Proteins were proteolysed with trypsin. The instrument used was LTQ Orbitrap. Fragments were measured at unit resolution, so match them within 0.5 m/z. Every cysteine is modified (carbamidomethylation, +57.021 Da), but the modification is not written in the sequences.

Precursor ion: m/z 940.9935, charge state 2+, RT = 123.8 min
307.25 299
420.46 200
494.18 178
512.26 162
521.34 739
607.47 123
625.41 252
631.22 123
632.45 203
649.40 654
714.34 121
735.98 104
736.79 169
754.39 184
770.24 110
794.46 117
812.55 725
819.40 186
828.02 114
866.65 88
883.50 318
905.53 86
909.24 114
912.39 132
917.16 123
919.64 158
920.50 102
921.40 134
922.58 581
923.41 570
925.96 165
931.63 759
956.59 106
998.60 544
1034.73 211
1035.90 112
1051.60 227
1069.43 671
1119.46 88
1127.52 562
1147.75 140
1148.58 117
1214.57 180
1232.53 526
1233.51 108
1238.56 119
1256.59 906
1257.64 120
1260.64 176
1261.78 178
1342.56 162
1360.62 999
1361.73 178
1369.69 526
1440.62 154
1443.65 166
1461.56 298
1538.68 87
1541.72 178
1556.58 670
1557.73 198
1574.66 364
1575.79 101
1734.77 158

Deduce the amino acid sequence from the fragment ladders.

Charge 2+ and m/z 940.9935 put the neutral mass of the precursor at 1879.972 Da.

y ions in order from the C-terminus, measured from water plus a proton (19.018):
y2 307.25: +288.23 = possibly C(+57.02) + K/Q (order not shown)
y3 420.46: +113.21 = L/I
y4 521.34: +100.88 = T
y5 649.40: +128.06 = K/Q
y6 812.55: +163.15 = Y
y7 998.60: +186.05 = W
y8 1127.52: +128.92 = E
y9 1256.59: +129.07 = E
y10 1369.69: +113.10 = L/I
y11 1440.62: +70.93 = A
y12 1541.72: +101.10 = T
Last y ion to whole peptide (MH+): 339.26 = an unresolved gap

b ladder as read from the N-terminus, with a proton (1.007) as the base:
b? 512.26: +511.25 = an unresolved gap
b? 625.41: +113.15 = L/I
b? 754.39: +128.98 = E
b? 883.50: +129.11 = E
b? 1069.43: +185.93 = W
b? 1232.53: +163.10 = Y
b? 1360.62: +128.09 = K/Q
b? 1574.66: +214.04 = possibly D + V, or L/I + T (order not shown)
b? 1734.77: +160.11 = C(+57.02)
From the final b ion to the whole peptide (MH+ minus water): 128.20 = K/Q

Sequence with mass gaps: [gap 339.26]TALEEWY(K/Q)TLC(K/Q). L stands for leucine or isoleucine, which have the same mass.

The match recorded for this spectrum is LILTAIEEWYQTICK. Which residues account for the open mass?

The gap of 339.26 is LIL, calculated 339.252.
Whole peptide: calculated 1879.975 Da, measured 1879.972.

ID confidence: 0.99
Ions assigned: 1360.62 is b11, 1256.59 is y9, 931.63 is precursor-H2O++, 521.34 is y4, 812.55 is y6, 1069.43 is b9, 649.40 is y5, 1127.52 is y8, 998.60 is y7, 1232.53 is b10, 1369.69 is y10, 1574.66 is b13, 883.50 is b8, 307.25 is y2, 625.41 is b6, 1051.60 is b9-H2O, 420.46 is y3, 754.39 is b7, 1214.57 is b10-H2O, 494.18 is b5-H2O, 1541.72 is y12, 1361.73 is b11 isotope, 1443.65 is b12-H2O, 512.26 is b5, 1734.77 is b14, 1440.62 is y11, 607.47 is b6-H2O, 1257.64 is y9 isotope, 1238.56 is y9-H2O, 794.46 is y6-H2O, 828.02 is y13++, 1233.51 is b10 isotope, 1575.79 is b13 isotope